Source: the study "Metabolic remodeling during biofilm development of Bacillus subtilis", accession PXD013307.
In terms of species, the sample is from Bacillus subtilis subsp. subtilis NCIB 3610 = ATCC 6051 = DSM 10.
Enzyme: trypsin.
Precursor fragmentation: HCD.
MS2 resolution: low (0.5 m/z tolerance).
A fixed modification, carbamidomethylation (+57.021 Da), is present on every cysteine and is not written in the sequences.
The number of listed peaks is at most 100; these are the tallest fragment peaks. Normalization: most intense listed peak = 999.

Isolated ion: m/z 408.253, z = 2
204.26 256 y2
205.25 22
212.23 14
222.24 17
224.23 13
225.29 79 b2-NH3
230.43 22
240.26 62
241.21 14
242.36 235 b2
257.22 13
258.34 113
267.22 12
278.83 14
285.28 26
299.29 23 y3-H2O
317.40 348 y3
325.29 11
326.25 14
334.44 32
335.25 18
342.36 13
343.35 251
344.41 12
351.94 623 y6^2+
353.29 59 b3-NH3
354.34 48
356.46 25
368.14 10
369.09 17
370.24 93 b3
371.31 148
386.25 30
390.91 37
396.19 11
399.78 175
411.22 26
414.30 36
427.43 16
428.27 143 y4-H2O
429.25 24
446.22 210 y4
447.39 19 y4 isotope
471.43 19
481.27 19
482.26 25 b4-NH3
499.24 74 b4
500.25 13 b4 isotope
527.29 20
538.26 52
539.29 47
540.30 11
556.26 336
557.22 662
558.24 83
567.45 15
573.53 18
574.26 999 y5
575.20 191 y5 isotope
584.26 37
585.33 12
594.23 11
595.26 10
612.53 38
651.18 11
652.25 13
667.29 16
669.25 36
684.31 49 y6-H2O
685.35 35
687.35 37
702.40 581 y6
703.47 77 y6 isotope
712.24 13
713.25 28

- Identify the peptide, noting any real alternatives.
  {"LKQELGK": 0.99}

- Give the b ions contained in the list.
  b2, b3 and b4.

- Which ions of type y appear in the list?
  y2, y3, y4, y5 and y6.

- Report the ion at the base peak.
  The peak at m/z 574.26 is assigned to y5, which represents the last 5 residues (QELGK), charge 1+.